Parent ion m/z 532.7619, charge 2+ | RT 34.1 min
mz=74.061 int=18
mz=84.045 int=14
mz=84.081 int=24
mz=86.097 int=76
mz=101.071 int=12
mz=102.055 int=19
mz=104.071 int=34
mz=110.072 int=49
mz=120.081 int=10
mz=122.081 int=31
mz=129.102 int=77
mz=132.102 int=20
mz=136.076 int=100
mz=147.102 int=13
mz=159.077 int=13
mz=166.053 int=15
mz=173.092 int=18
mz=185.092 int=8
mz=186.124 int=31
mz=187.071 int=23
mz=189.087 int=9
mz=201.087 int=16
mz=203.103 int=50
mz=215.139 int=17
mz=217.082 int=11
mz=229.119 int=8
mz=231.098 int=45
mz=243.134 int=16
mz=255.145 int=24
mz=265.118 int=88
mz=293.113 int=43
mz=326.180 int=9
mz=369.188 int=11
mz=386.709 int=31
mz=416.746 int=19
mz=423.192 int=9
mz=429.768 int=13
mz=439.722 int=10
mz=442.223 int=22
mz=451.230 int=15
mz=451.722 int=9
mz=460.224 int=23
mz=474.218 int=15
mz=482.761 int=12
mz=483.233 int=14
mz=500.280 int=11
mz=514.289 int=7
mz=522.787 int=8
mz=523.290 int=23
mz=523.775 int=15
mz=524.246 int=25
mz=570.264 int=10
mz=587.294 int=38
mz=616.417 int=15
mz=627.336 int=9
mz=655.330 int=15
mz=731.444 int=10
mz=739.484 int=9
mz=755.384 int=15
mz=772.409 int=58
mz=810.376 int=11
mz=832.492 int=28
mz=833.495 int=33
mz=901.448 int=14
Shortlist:
1. YEGKFANHV, 99%
PTMs: none; Molecular formula: C49H69N13O14; Calculated mass: 1063.5087 Da; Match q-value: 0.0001; From protein: Gasdermin-E (GSDME, O60443); Residues: 80-88; Organism: Homo sapiens; Neutral mass: 1063.509 Da; Stretches of unproven order: G3-K4, F5-A6
Assigned peaks:
136.076 → immonium Y
265.118 → a2
772.409 → y7
110.072 → immonium H
293.113 → b2
587.294 → y5
186.124 → GK internal
386.709 → y7++
524.246 → precursor-NH3++
84.081 → immonium K-NH3
255.145 → y2
187.071 → EG internal
442.223 → y8-H2O++
102.055 → immonium E
451.230 → y8++
755.384 → y7-NH3
474.218 → b8++
901.448 → y8
84.045 → immonium E-H2O
159.077 → EG-CO internal
369.188 → y3
810.376 → b7
570.264 → y5-NH3
120.081 → immonium F

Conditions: In terms of species, the sample is from Homo sapiens. Recorded for this sample: strain: HMy2.C1R transfected with HLA-B*40:02; material: B lymphoblastoid cells; extract: HLA class I-bound peptides (W6/32 immunoaffinity, acid elution). No protease step here; the peptides were measured undigested. Setup: Q Exactive, HCD.